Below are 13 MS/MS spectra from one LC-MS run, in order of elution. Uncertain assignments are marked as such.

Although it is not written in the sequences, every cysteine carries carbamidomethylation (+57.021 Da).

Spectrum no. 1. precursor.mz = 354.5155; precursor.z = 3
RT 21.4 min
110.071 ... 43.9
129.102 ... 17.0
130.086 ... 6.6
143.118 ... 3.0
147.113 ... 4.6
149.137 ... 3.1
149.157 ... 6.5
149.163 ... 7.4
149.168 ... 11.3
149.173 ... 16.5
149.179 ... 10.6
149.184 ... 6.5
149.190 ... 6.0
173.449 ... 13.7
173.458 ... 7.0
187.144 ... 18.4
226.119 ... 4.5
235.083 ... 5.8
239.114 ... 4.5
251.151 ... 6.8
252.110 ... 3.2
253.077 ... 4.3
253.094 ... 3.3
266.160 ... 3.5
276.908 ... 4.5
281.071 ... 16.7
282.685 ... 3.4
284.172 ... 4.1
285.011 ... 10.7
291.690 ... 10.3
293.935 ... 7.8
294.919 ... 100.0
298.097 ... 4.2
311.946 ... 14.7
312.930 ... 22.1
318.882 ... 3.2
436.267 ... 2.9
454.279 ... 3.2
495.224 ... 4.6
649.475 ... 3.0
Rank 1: no peptide assigned

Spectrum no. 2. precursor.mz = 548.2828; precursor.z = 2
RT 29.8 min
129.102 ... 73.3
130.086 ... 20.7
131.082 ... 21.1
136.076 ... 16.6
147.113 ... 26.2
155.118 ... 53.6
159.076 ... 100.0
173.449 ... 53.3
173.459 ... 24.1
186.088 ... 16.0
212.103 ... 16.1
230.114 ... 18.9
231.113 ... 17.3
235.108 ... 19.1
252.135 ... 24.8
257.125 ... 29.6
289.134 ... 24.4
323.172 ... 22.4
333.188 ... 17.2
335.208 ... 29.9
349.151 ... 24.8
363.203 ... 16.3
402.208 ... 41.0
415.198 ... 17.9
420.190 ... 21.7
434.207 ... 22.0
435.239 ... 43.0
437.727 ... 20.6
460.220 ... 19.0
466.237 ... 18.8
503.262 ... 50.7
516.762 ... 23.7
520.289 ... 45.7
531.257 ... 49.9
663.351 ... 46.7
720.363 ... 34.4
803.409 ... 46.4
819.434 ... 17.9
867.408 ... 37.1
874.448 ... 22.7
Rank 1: unknown

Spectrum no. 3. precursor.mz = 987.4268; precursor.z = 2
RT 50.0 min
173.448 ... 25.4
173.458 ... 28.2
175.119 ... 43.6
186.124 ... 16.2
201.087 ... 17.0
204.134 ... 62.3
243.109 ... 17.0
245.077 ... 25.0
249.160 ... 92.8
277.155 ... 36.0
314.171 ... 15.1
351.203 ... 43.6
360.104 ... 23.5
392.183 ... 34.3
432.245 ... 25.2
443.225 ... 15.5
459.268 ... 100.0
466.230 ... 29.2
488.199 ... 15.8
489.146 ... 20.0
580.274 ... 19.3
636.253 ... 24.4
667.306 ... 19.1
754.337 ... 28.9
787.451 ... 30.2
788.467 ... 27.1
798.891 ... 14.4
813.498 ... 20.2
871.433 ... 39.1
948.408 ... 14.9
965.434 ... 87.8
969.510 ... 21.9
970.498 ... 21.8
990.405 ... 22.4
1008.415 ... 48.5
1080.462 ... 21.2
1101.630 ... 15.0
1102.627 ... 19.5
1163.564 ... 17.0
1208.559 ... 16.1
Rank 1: unassigned
Seems to contain ions of: YLDEDEKDPNSSNDFGK (2+), giving 204.134 -> y2 | 277.155 -> b2 | 351.203 -> y3 | 392.183 -> b3 | 466.230 -> y4 | 580.274 -> y5 | 636.253 -> b5 | 667.306 -> y6 | 754.337 -> y7 | 965.434 -> y9 | 1008.415 -> b8 | 1080.462 -> y10 | 1208.559 -> y11

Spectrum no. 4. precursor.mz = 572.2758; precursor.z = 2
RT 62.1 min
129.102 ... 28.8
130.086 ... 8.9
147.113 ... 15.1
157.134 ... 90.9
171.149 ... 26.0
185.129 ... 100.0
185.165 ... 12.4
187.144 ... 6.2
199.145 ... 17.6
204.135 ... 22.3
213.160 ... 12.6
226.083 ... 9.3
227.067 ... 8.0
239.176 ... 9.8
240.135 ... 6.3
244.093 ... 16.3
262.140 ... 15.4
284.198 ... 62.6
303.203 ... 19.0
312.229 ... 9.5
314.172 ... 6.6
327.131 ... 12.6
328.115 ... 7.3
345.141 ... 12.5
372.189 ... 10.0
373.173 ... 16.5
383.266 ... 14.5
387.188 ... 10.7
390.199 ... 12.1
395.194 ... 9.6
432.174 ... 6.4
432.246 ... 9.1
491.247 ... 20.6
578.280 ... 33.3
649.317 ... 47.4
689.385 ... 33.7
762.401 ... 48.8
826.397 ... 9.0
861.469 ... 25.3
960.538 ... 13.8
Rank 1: unknown
Seems to contain ions of: AIVVLASTQDK (2+), giving 147.113 -> y1 | 185.129 -> b2 | 262.140 -> y2 | 284.198 -> b3 | 383.266 -> b4 | 390.199 -> y3 | 491.247 -> y4 | 578.280 -> y5 | 649.317 -> y6 | 762.401 -> y7 | 861.469 -> y8 | 960.538 -> y9

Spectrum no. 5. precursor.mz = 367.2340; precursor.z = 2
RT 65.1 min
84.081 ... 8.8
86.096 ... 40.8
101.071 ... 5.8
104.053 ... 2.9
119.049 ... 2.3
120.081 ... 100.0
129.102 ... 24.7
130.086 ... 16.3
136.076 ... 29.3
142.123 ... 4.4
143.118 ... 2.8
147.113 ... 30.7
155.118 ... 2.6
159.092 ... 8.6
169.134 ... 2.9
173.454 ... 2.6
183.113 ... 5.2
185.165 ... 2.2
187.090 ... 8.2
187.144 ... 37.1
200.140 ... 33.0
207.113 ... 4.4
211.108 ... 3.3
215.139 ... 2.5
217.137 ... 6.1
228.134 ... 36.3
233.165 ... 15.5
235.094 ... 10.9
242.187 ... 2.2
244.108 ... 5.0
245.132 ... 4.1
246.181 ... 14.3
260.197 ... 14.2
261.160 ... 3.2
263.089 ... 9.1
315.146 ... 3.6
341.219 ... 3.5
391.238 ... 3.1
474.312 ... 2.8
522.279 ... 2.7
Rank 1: no peptide assigned

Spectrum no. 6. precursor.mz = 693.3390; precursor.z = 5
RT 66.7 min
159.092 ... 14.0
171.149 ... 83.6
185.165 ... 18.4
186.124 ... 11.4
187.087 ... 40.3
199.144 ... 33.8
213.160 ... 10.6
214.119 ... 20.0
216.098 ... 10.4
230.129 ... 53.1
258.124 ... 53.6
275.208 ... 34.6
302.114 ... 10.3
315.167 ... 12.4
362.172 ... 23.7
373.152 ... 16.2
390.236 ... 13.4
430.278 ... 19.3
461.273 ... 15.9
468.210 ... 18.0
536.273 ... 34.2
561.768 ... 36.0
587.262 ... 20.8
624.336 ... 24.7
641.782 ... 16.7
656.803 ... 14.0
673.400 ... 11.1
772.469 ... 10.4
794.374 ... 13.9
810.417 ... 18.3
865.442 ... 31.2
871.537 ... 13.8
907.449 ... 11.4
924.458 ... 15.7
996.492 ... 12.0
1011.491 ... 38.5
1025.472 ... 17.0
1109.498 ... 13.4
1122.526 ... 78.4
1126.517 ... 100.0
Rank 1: not identified
Seems to contain ions of: AWDSNWYADKK (2+), giving 258.124 -> b2 | 275.208 -> y2 | 373.152 -> b3 | 390.236 -> y3 | 461.273 -> y4 | 624.336 -> y5 | 810.417 -> y6 | 924.458 -> y7 | 1011.491 -> y8 | 1126.517 -> y9

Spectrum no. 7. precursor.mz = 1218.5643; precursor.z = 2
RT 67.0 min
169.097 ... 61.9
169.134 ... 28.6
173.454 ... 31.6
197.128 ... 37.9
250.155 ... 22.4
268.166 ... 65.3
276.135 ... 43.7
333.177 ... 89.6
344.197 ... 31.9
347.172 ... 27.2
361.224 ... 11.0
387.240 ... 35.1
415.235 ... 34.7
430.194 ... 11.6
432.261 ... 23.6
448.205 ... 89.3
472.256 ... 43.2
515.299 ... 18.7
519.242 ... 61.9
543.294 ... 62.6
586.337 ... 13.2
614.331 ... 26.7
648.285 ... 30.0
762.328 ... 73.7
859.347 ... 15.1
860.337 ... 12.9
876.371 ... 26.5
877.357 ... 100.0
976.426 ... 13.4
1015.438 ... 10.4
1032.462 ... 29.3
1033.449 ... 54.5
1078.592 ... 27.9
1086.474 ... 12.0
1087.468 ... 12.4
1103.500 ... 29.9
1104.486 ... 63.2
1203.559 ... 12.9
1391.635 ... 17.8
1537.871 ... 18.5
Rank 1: unidentified

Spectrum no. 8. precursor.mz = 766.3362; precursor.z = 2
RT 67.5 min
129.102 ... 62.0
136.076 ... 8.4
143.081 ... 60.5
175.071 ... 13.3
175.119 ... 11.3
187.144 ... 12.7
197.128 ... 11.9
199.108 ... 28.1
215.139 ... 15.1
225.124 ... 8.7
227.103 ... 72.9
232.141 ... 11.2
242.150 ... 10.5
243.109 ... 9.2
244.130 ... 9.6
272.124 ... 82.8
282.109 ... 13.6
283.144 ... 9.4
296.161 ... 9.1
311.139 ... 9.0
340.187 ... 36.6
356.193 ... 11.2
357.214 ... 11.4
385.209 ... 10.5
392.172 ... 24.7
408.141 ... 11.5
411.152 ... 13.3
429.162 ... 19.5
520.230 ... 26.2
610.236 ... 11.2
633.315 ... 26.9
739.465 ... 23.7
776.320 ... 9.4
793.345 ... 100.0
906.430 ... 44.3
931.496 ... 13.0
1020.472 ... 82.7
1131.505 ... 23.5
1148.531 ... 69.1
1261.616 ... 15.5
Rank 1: not identified
Seems to contain ions of: AAEIQNICLQCGR (2+), giving 143.081 -> b2 | 175.119 -> y1 | 232.141 -> y2 | 272.124 -> b3 | 385.209 -> b4 | 392.172 -> y3 | 520.230 -> y4 | 633.315 -> y5 | 793.345 -> y6 | 906.430 -> y7 | 1020.472 -> y8 | 1148.531 -> y9 | 1261.616 -> y10

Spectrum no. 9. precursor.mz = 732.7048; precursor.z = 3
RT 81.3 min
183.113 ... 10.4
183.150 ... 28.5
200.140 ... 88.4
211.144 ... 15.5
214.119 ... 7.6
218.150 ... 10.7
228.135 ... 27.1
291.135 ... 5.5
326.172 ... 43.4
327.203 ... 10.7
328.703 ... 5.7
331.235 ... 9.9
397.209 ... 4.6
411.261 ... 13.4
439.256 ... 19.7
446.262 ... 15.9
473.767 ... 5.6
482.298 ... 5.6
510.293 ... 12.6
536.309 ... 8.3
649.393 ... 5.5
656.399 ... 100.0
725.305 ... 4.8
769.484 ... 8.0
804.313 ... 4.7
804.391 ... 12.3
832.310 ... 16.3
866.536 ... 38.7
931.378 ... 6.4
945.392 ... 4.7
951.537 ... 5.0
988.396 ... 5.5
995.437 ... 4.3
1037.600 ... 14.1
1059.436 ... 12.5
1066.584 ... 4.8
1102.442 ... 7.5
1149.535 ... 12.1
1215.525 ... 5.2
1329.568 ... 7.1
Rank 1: no confident match

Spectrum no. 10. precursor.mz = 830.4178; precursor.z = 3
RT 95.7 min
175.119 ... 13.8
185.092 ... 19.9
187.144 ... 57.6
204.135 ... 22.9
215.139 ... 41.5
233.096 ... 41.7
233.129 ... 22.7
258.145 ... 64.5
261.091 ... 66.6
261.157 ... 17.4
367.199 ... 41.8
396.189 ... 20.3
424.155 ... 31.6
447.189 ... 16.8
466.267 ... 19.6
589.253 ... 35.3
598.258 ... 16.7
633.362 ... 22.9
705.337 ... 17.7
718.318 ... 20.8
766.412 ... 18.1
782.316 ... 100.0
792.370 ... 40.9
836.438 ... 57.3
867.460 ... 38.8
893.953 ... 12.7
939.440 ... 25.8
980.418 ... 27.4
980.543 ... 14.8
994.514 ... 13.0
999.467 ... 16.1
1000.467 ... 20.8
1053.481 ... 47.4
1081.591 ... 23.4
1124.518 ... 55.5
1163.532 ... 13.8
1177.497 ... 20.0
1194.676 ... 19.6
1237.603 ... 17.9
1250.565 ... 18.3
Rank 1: not identified
Seems to contain ions of: M[Oxidation]YRDAEPTQSVLTITSNVVYGK (3+), giving 204.135 -> y2 | 367.199 -> y3 | 466.267 -> y4 | 766.412 -> y7 | 782.316 -> b6 | 867.460 -> y8 | 980.418 -> b8 | 980.543 -> y9 | 1081.591 -> y10 | 1194.676 -> y11

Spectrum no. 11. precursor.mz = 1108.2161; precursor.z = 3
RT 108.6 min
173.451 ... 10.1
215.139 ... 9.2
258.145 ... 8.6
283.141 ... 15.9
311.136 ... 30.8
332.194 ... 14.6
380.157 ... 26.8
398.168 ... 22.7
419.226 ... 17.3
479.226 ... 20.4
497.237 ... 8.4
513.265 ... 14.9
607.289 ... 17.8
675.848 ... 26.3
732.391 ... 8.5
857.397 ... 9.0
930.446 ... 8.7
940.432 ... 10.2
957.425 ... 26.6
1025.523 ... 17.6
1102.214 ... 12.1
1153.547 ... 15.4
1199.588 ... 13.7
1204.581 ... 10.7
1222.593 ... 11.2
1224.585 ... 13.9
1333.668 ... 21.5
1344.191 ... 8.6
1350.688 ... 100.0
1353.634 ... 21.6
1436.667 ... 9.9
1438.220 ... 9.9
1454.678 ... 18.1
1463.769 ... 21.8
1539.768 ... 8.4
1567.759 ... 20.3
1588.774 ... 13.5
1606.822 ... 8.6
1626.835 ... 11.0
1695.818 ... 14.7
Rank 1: none found

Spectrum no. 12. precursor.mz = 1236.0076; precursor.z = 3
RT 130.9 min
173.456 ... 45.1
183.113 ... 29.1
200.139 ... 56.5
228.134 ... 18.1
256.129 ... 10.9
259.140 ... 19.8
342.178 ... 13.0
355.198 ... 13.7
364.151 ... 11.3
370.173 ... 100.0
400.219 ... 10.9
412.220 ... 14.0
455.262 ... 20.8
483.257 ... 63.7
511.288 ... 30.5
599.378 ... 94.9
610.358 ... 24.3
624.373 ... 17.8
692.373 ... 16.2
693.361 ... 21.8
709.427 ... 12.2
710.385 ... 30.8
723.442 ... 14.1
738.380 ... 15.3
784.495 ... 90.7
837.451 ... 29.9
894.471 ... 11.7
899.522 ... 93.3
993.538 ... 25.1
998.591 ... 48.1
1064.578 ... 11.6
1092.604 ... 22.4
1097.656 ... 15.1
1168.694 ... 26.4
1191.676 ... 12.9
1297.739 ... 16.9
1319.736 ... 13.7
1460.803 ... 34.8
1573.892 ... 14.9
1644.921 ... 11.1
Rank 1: QVPSGQLPSAVGVVVQNTGTAAAIYEAVVNGKPLIEK at M+1 (60%); alternatively something else (40%)
Assigned peaks: 599.378 -> y5 | 784.495 -> y7 | 228.134 -> b2 | 412.220 -> b4 | 710.385 -> b7 | 894.471 -> b9 | 1064.578 -> b11 | 1319.736 -> b14 | 692.373 -> b7-H2O | 693.361 -> b7-NH3 | 200.139 -> a2 | 256.129 -> int PSA | 342.178 -> int VQN | 355.198 -> int PSAV | 364.151 -> int YEA | 370.173 -> int PSGQ | 483.257 -> int PSGQL | 511.288 -> int PSAVGV

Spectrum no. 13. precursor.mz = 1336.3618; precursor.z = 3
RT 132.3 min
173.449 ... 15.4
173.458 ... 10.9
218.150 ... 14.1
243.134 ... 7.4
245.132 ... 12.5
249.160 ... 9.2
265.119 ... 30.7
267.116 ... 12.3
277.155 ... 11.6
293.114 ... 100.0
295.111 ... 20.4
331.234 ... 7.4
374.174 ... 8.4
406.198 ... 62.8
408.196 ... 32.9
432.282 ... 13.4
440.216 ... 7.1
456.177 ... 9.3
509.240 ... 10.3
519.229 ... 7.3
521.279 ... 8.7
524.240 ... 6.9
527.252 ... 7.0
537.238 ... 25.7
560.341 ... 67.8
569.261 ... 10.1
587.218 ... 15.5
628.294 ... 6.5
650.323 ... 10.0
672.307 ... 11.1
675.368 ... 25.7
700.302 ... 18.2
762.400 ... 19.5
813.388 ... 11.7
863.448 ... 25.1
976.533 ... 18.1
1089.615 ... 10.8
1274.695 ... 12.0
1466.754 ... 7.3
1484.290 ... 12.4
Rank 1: no confident match

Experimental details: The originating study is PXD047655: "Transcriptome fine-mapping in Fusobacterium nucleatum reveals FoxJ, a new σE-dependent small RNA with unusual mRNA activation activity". Organism(s): Fusobacterium nucleatum subsp. nucleatum ATCC 23726. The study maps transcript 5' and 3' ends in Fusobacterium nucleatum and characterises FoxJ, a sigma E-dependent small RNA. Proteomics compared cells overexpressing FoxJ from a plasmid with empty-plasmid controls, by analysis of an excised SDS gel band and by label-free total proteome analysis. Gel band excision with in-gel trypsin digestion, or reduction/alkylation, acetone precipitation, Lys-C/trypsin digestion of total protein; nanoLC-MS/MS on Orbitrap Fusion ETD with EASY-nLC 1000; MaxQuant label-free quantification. Conditions of this sample: strain: ATCC 23726; material: cells; genome: NZ_CP028109.1. The digestion used trypsin. The instrument was Orbitrap Fusion, and the fragmentation method was HCD.